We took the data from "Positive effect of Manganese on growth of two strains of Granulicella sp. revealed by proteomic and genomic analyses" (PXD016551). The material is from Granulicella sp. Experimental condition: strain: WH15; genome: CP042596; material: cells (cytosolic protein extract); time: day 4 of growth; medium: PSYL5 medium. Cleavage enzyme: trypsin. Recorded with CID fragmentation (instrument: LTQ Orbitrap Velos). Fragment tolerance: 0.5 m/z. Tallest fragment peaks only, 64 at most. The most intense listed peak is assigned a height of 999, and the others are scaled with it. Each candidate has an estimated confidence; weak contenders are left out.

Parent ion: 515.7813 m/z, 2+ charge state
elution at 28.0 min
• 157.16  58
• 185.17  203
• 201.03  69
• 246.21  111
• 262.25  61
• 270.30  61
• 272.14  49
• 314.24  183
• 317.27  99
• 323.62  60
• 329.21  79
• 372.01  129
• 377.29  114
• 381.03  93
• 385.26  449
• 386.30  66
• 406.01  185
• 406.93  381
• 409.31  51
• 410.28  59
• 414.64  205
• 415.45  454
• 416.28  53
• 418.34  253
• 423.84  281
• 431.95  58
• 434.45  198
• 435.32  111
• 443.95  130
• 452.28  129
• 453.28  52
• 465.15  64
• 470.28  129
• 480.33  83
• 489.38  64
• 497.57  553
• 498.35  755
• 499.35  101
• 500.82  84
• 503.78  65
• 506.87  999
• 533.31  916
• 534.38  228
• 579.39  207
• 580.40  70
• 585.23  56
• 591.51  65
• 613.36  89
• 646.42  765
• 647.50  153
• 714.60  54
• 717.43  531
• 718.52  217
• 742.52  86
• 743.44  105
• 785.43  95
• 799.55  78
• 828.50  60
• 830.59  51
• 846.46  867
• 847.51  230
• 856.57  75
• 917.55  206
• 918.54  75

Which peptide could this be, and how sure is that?
1) LASLLDENR	99%

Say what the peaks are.
506.87 → parent-H2O^2
533.31 → y4
846.46 → y7
646.42 → y5
498.35 → b5
385.26 → b4
423.84 → y7^2
418.34 → y3
847.51 → y7 isotope
534.38 → y4 isotope
917.55 → y8
185.17 → b2
647.50 → y5 isotope
499.35 → b5 isotope
613.36 → b6
742.52 → b7
480.33 → b5-H2O
856.57 → b8
918.54 → y8 isotope
386.30 → b4 isotope
323.62 → y5^2

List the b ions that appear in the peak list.
b2, b4, b5, b6, b7 and b8.

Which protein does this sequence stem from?
Chromosome (Plasmid) partitioning protein ParB (GRAN_0011, A0A4Q0SWB5, Granulicella sibirica), residues 422 to 430.